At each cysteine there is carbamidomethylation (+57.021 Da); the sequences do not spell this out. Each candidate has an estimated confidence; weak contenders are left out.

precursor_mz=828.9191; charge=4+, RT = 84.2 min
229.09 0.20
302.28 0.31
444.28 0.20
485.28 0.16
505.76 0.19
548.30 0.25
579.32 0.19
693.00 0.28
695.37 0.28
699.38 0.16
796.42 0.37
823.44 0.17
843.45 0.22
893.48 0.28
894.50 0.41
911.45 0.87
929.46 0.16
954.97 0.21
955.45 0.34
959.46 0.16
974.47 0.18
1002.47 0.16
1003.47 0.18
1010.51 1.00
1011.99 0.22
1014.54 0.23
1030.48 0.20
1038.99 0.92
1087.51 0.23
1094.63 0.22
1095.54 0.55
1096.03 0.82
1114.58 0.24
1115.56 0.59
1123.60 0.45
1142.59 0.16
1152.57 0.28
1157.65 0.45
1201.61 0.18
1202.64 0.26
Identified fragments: 505.76 -> y9^2; 548.30 -> y5; 693.00 -> b17^3; 695.37 -> y6; 796.42 -> y7; 911.45 -> y8; 974.47 -> b16^2; 1010.51 -> y9; 1030.48 -> b17-NH3^2; 1038.99 -> b17^2; 1095.54 -> b18^2; 1096.03 -> b18^2+i; 1123.60 -> y10; 1201.61 -> b20^2
Top hit: APHDNRYFIYKIENDAEIIVDTFGDKTK (0.90)
Chemical formula: C150H226N38O47
Cleavages seen: 8 of 27
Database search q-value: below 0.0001
Source protein: ADF-H domain-containing protein (Esi_0349_0021, D7FYP5)
Taxon: Ectocarpus siliculosus
Observed mass: 3311.647 Da

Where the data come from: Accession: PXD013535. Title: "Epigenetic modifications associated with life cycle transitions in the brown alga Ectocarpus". The sample material stems from Ectocarpus siliculosus. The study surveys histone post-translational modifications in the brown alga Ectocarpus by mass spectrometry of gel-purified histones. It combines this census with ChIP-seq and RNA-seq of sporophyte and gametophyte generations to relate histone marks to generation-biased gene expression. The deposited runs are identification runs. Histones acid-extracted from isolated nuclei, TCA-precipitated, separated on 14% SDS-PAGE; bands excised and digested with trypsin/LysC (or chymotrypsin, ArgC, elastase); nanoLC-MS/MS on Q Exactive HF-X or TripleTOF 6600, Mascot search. Conditions of this sample: strain: Ec32; material: histones from isolated nuclei; extract: acid-extracted histones, SDS-PAGE gel band, protease digest. The protease here was trypsin. The mass spectrometer used was Q Exactive HF-X, with HCD as the fragmentation method.